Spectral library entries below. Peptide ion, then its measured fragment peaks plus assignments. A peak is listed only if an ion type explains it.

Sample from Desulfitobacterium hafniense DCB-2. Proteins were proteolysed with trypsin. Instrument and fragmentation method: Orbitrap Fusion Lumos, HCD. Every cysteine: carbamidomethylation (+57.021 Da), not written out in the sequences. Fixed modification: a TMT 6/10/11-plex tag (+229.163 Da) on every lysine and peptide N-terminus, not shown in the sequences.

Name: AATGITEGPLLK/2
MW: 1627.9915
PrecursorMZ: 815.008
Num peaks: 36
230.171 100 tag ion
268.166 3 internal GPL
273.213 15 a1
301.209 27 b1
344.251 7 a2
358.267 85 y1-18
372.246 25 b2
376.278 38 y1
443.284 20 y6^2+
445.300 7 a3
473.295 17 b3
489.362 21 y2
530.316 35 b4
602.446 3 y3
615.406 17 a5
643.401 28 b5
699.500 16 y4
716.453 3 a6
726.436 4 b6-18
744.449 14 b6
756.521 34 y5
806.002 5 p-18^2+
845.497 6 a7
855.482 7 b7-18
867.555 4 y6-18
873.492 21 b7
885.564 13 y6
930.513 29 b8
986.613 26 y7
1027.566 3 b9
1112.656 9 a10
1140.652 12 b10
1156.720 10 y9
1253.735 8 b11
1257.766 5 y10
1328.801 6 y11
How sure: confident, 99%

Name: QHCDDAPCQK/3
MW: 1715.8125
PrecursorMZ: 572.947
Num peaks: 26
110.072 31 H immonium
133.044 20 C(cam) immonium
230.097 21 internal PC-28
230.171 48 tag ion
248.148 12 b2^2+
258.091 12 internal PC
328.164 13 b3^2+
330.234 17 a1
358.231 45 b1
372.702 8 y4-17^2+
376.278 79 y1
381.215 25 y4^2+
385.678 64 b4^2+
391.094 13 internal CDD
434.187 10 b5-18^2+
443.192 100 b5^2+
467.295 24 a2
478.708 13 b6^2+
487.309 20 y2-17
495.290 47 b2
504.336 77 y2
664.368 59 y3
761.421 88 y4
885.375 61 b5
928.415 12 a6
956.415 13 b6
How sure: confident, 99%